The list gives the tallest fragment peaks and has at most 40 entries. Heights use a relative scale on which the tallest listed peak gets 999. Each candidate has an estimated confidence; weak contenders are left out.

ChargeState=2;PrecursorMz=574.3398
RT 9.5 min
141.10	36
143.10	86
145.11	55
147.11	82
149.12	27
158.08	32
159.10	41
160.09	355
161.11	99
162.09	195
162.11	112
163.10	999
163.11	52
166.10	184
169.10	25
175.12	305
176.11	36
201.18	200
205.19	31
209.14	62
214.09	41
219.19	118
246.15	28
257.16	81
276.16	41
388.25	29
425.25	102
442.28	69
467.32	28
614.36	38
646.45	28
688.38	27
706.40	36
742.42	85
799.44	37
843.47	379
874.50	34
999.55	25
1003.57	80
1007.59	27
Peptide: (+304.21)-TQATPAVR (near certain, 99%)
Elemental formula: C42[13C]7H86N15[15N]O15
Calculated monoisotopic mass: 1146.6664 Da
Mass error: -1.2 ppm
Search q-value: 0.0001
Protein: Dihydrolipoamide acetyltransferase component of pyruvate dehydrogenase complex (A0A3Q1F9B3)
Position in protein: 174-181
Measured neutral mass: 1146.665 Da
Order taken from the database: A3-T4, P5-A6
Fragment assignments: y1 175.12, y4 442.28, y6 614.36, y7 742.42, b4 706.40, b6 874.50, y2-NH3 257.16, y4-NH3 425.25

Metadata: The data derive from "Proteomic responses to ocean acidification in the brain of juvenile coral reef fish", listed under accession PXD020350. Origin (species): Acanthochromis polyacanthus. Conditions of this sample: material: whole brain; time: juvenile, 5 weeks old; extract: protein, tryptic peptides, SCX fractionated; mixed channels: control and elevated CO2 (short-term, long-term, inter-generational) for sensitive and tolerant parental phenotypes. Enzyme used for proteolysis: trypsin. For these measurements the instrument was Q Exactive HF.